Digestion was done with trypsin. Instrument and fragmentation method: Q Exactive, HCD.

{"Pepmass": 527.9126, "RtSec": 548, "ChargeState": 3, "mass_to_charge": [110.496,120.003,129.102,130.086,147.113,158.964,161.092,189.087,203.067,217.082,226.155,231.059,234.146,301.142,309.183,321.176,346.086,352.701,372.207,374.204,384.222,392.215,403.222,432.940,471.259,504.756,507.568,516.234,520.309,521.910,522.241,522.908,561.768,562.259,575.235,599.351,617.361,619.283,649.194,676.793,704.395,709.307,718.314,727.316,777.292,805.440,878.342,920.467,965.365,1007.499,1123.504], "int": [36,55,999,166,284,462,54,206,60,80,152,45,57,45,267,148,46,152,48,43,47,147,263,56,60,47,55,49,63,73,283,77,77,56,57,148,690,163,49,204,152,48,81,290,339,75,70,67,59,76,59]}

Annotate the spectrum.
147.11 y1 | 234.15 y2 | 321.18 y3 | 161.09 y3^2 | 392.22 y4 | 520.31 y5 | 617.36 y6 | 309.18 y6^2 | 704.40 y7 | 352.70 y7^2 | 805.44 y8 | 403.22 y8^2 | 920.47 y9 | 1007.50 y10 | 561.77 y11^2 | 619.28 y12^2 | 676.79 y13^2 | 727.32 y14^2 | 575.24 b5 | 777.29 b7 | 878.34 b8 | 965.37 b9 | 718.31 b14^2 | 129.10 y1-H2O | 130.09 y1-NH3 | 374.20 y4-H2O | 599.35 y6-H2O | 709.31 b14-H2O^2 | 521.91 precursor-H2O^3 | 522.24 precursor-NH3^3 | 189.09 TS internal | 203.07 DS internal | 217.08 TD internal | 226.16 PK internal | 231.06 DD internal | 346.09 DDD internal | 384.22 SPKA internal | 471.26 PKASS internal

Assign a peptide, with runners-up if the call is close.
KTDDDSDTSPKASSK
P(correct): 0.99
Alternative assignments: none

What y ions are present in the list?
y1, y2, y3, y4, y5, y6, y7, y8, y9, y10, y11, y12, y13 and y14.

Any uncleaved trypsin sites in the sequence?
2 left uncut: after K1 and K11.

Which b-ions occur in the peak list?
b5, b7, b8, b9 and b14.

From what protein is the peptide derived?
DEK domain-containing chromatin-associated protein 3 (DEK3, Q9SUA1), residues 629 to 643 (shared; other genes: 4).